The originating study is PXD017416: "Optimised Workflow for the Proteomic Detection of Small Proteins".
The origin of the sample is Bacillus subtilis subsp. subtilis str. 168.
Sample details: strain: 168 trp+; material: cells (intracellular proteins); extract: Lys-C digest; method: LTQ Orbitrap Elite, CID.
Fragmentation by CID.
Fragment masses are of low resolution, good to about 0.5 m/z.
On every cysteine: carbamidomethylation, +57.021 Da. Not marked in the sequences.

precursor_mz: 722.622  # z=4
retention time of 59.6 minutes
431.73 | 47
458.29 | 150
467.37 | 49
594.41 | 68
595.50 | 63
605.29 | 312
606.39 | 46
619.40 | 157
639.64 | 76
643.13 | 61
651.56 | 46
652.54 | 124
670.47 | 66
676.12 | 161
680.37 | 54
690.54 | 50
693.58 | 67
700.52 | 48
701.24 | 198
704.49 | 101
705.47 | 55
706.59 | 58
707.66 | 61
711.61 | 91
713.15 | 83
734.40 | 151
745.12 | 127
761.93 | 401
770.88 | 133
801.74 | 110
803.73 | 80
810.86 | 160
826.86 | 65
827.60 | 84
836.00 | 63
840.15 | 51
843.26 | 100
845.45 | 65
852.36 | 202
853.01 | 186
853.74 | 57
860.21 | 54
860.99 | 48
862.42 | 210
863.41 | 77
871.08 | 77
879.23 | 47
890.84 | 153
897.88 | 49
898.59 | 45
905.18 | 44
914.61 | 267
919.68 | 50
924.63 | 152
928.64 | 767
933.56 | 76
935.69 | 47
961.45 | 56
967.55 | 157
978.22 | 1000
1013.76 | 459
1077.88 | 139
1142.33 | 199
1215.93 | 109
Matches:
#1 ANVLESSRLWREVAEDVAQEFPDVK (99%)
Modified residues: none
Elemental formula: C127H199N35O42
Share of listed intensity explained: 65%
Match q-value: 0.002
Neutral mass: 2886.459 Da
Stretches of unproven order: A1-S7, R8-V13, A14-E15, D23-V24
Ion assignments:
| m/z | ion |
|---|---|
| 458.29 | y4 |
| 605.29 | y5 |
| 734.40 | y6 |
| 862.42 | y7 |
| 431.73 | y7++ |
| 467.37 | y8++ |
| 701.24 | b7 |
| 770.88 | b13++ |
| 871.08 | b15++ |
| 928.64 | b16++ |
| 619.40 | b16+++ |
| 978.22 | b17++ |
| 652.54 | b17+++ |
| 1013.76 | b18++ |
| 676.12 | b18+++ |
| 1077.88 | b19++ |
| 1142.33 | b20++ |
| 1215.93 | b21++ |
| 810.86 | b21+++ |
| 843.26 | b22+++ |
| 914.61 | b24+++ |
| 845.45 | y7-NH3 |
| 761.93 | b20+++ or b13-H2O++ |
| 606.39 | y5 isotope |
| 863.41 | y7 isotope |